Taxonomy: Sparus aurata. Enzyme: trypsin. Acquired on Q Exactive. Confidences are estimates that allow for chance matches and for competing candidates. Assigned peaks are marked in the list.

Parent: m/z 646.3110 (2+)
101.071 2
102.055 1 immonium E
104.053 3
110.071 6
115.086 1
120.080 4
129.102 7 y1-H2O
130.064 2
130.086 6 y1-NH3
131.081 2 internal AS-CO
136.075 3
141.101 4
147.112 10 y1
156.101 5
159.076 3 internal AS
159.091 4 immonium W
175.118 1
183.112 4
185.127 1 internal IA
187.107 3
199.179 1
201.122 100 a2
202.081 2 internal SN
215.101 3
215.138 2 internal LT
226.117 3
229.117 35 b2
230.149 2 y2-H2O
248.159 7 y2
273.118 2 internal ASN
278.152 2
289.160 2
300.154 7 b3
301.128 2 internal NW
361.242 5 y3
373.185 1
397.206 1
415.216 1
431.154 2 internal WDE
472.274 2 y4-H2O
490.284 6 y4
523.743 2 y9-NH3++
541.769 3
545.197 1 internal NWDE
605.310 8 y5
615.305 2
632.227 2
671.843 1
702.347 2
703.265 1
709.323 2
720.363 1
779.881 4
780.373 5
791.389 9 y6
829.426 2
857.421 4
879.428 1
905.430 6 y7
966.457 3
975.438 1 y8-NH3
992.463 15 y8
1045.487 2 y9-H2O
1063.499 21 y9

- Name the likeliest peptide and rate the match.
  1. DIASNWDELTK	high

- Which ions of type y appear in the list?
  y1, y2, y3, y4, y5, y6, y7, y8 and y9.

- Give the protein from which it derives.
  Envoplakin-like (LOC115575925, A0A671TZM8), residues 355 to 365.

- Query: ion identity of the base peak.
  It is a2 at m/z 201.122: the first 2 residues (DI), charge 1+, minus CO.